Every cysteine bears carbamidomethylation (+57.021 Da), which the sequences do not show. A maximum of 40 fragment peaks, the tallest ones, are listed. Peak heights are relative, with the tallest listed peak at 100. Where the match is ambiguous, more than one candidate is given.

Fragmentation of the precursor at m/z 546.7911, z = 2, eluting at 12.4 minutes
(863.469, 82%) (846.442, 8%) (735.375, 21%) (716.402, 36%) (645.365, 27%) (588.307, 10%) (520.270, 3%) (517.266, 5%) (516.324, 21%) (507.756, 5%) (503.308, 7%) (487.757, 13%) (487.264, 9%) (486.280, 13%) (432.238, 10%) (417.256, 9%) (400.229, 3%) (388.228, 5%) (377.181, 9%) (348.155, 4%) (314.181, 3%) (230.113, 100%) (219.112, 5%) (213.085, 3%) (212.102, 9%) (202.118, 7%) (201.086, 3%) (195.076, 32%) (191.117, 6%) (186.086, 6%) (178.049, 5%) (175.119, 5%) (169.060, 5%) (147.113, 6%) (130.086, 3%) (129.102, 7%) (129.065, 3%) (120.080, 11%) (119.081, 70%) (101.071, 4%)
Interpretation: TQFAEVNRK
Match confidence: 0.99
Precursor mass error: -4.3 ppm; Share of listed intensity explained: 67%; Protein match: EGF-like domain-containing protein (LOC106606371, A0A1S3S0Q1); Protein positions: 104-112; Observed mass: 1091.568 Da
Fragment ions:
- imm. Q, 101.07
- imm. F, 120.08
- y1-18, 129.10
- y1-17, 130.09
- y1, 147.11
- FA-28 internal, 191.12
- AE internal, 201.09
- a2, 202.12
- b2-18, 212.10
- b2-17, 213.09
- FA internal, 219.11
- b2, 230.11
- y5-18(2+), 314.18
- FAE internal, 348.16
- b3, 377.18
- y3-17, 400.23
- y3, 417.26
- y7(2+), 432.24
- y8-18(2+), 487.26
- y8-17(2+), 487.76
- y4, 516.32
- y5, 645.37
- y6, 716.40
- y7-17, 846.44
- y7, 863.47

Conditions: Sample from Salmo salar. Sample conditions: material: blood serum. The digesting enzyme was trypsin. MS/MS on Q Exactive, fragmentation by HCD.